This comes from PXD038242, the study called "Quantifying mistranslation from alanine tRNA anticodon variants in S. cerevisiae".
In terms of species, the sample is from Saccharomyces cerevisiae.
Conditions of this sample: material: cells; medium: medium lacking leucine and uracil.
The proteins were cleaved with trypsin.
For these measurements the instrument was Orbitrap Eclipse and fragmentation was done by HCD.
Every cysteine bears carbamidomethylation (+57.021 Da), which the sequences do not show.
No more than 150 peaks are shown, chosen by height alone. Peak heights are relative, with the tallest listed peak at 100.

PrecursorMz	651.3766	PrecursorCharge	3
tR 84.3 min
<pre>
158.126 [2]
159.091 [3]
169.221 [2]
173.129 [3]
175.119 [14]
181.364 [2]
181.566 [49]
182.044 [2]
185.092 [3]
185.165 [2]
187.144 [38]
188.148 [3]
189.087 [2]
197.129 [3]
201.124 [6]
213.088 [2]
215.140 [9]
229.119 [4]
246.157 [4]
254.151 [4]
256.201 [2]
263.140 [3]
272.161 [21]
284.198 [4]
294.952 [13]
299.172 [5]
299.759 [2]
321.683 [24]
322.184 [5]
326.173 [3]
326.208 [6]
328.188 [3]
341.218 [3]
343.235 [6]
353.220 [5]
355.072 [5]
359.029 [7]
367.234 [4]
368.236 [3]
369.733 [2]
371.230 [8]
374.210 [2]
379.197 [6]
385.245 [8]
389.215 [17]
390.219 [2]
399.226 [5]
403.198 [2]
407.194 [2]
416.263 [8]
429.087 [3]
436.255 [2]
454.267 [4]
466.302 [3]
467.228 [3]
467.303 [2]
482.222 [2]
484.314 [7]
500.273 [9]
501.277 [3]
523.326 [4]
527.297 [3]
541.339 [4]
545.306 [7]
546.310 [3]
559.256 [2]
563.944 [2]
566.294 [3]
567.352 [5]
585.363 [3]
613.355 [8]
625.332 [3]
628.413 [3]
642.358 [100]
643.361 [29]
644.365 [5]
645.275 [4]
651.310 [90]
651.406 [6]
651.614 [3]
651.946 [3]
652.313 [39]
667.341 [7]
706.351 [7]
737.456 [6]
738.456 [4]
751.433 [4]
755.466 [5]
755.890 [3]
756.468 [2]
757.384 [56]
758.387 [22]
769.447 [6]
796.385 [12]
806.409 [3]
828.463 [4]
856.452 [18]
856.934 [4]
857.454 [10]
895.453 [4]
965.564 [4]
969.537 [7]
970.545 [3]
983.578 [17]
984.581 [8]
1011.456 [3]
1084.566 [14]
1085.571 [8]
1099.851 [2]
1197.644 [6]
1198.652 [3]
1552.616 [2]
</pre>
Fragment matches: 175.119 y1 | 185.092 internal DP-CO | 187.144 a2 | 188.148 a2 isotope | 197.129 b2-H2O | 201.124 internal LD-CO | 213.088 internal DP | 215.140 b2 | 229.119 internal LD | 246.157 y2 | 254.151 b3-H2O | 256.201 internal K[Acetyl]L-CO | 272.161 b3 | 284.198 internal K[Acetyl]L | 321.683 y5^2 | 322.184 y5^2 isotope | 328.188 internal DLV | 343.235 a4 | 353.220 b4-H2O | 367.234 internal ITK[Acetyl]-H2O | 371.230 b4 | 379.197 y6^2 | 385.245 internal ITK[Acetyl] | 399.226 internal K[Acetyl]LD | 416.263 y3 | 466.302 b5-H2O | 484.314 b5 | 500.273 internal TK[Acetyl]LD | 501.277 internal TK[Acetyl]LD isotope | 527.297 y4-H2O | 545.306 y4 | 546.310 y4 isotope | 567.352 b6-H2O | 585.363 b6 | 625.332 y5-NH3 | 642.358 y5 | 643.361 y5 isotope | 644.365 y5 2nd isotope | 737.456 b7-H2O | 738.456 b7-H2O isotope | 755.466 b7 | 756.468 b7 isotope | 757.384 y6 | 758.387 y6 isotope | 856.452 y7 | 857.454 y7 isotope | 965.564 b9-H2O | 969.537 y8 | 970.545 y8 isotope | 983.578 b9 | 984.581 b9 isotope | 1084.566 y9 | 1085.571 y9 isotope | 1197.644 y10 | 1198.652 y10 isotope
Top hit: TIGVITK[Acetyl]LDLVDPEK[Acetyl]AR
Confidence: probable, 90%
Molecular formula: C87H150N22O28 | Intensity explained: 59% | Bond coverage: 15 of 16 | From protein: Dynamin-like GTPase MGM1, mitochondrial (MGM1, P32266) | Residues: 380-396 | Species: Saccharomyces cerevisiae